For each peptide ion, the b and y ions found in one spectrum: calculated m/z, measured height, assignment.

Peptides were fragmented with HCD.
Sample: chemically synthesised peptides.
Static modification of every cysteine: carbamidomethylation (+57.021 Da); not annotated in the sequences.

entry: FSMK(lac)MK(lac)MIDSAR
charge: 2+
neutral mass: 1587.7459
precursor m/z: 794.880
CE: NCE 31
|m/z|Rel. Int.|label|
|:---|:---|:---|
|175.119|65|y1|
|246.156|14|y2|
|333.188|28|y3|
|366.148|7|b3|
|448.215|24|y4|
|449.214|9|b6++|
|512.252|3|y8++|
|561.299|16|y5|
|566.264|13|b4|
|571.276|3|b8++|
|612.310|7|y9++|
|628.790|3|b9++|
|692.340|33|y6|
|721.346|2|y11++|
|892.456|44|y7|
|897.421|7|b6|
|1023.496|100|y8|
|1223.612|28|y9|
|1354.653|6|y10|
|1441.685|10|y11|

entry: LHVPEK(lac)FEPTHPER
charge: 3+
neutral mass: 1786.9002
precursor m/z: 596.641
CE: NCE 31
|m/z|Rel. Int.|label|
|:---|:---|:---|
|175.119|62|y1|
|251.150|100|b2|
|269.640|4|y4++|
|350.219|45|b3|
|368.690|3|y6++|
|388.719|6|b6++|
|401.214|37|y3|
|433.212|1|y7++|
|447.271|1|b4|
|462.253|7|b7++|
|538.273|9|y4|
|576.314|6|b5|
|606.804|6|y9++|
|639.321|5|y5|
|694.354|2|b11++|
|719.852|35|y11++|
|736.374|38|y6|
|769.386|13|y12++|
|776.430|4|b6|
|865.416|15|y7|
|923.499|3|b7|
|1012.485|13|y8|
|1052.541|1|b8|
|1149.594|1|b9|
|1212.601|5|y9|
|1250.642|1|b10|
|1438.696|2|y11|

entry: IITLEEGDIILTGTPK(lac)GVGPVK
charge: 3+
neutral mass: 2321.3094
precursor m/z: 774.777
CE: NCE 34
|m/z|Rel. Int.|label|
|:---|:---|:---|
|147.113|39|y1|
|227.175|42|b2|
|328.223|20|b3|
|343.234|11|y3|
|400.255|51|y4|
|427.261|30|y8++|
|556.345|35|y6|
|853.514|100|y8|
|871.441|48|b8|
|954.562|20|y9|
|984.525|20|b9|
|1011.583|52|y10|
|1112.631|33|y11|
|1225.715|17|y12|

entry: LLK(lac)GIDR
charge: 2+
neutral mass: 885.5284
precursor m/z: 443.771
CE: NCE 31
|m/z|Rel. Int.|label|
|:---|:---|:---|
|175.119|28|y1|
|227.175|15|b2|
|290.146|5|y2|
|330.687|18|y5++|
|387.229|16|y6++|
|403.230|10|y3|
|427.292|6|b3|
|460.251|58|y4|
|484.313|1|b4|
|660.367|100|y5|
|773.452|22|y6|

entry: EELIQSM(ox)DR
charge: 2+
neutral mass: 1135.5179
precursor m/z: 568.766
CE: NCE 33
|m/z|Rel. Int.|label|
|:---|:---|:---|
|175.119|48|y1|
|259.092|78|b2|
|290.146|6|y2|
|326.640|2|y5++|
|372.177|23|b3|
|383.182|2|y6++|
|437.181|7|y3|
|524.213|62|y4|
|652.272|100|y5|
|765.356|56|y6|
|878.440|18|y7|
|962.414|3|b8|

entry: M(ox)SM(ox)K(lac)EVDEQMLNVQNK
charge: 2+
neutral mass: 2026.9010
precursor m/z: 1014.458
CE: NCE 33
|m/z|Rel. Int.|label|
|:---|:---|:---|
|147.113|24|y1|
|235.075|40|b2|
|261.156|65|y2|
|382.110|37|b3|
|389.214|54|y3|
|488.283|52|y4|
|582.226|36|b4|
|602.326|100|y5|
|711.269|19|b5|
|715.410|38|y6|
|810.337|23|b6|
|846.450|46|y7|
|974.509|17|y8|
|1103.551|34|y9|
|1218.578|79|y10|
|1317.647|68|y11|
|1446.689|58|y12|

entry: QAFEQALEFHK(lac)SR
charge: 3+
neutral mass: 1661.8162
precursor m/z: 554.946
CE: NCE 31
|m/z|Rel. Int.|label|
|:---|:---|:---|
|175.119|100|y1|
|200.103|29|b2|
|262.151|32|y2|
|300.167|53|y4++|
|347.171|33|b3|
|373.701|31|y5++|
|438.222|23|y6++|
|462.267|38|y3|
|476.214|20|b4|
|494.764|15|y7++|
|530.283|31|y8++|
|594.312|27|y9++|
|599.326|67|y4|
|601.285|7|b10++|
|604.273|13|b5|
|658.833|27|y10++|
|675.310|1|b6|
|732.367|21|y11++|
|744.859|3|b12++|
|746.394|51|y5|
|767.886|6|y12++|
|875.437|41|y6|
|988.521|30|y7|
|1059.558|13|y8|
|1187.617|3|y9|

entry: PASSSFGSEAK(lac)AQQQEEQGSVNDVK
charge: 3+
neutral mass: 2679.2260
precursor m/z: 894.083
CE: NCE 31
|m/z|Rel. Int.|label|
|:---|:---|:---|
|147.113|100|y1|
|169.097|13|b2|
|238.129|6|y4++|
|246.181|86|y2|
|256.129|17|b3|
|343.161|14|b4|
|430.193|17|b5|
|475.251|85|y4|
|488.241|32|y9++|
|552.762|14|y10++|
|561.259|9|b11++|
|574.320|57|y5|
|661.352|39|y6|
|718.373|88|y7|
|721.315|23|b8|
|724.836|13|b14++|
|780.368|33|y14++|
|788.866|40|b15++|
|846.432|48|y8|
|850.358|62|b9|
|853.387|2|b16++|
|921.395|42|b10|
|975.474|42|y9|
|980.466|13|y17++|
|1103.498|11|b21++|
|1104.517|65|y10|
|1121.511|48|b11|
|1192.548|6|b12|
|1232.575|37|y11|
|1320.607|5|b13|
|1448.665|17|b14|
|1576.724|2|b15|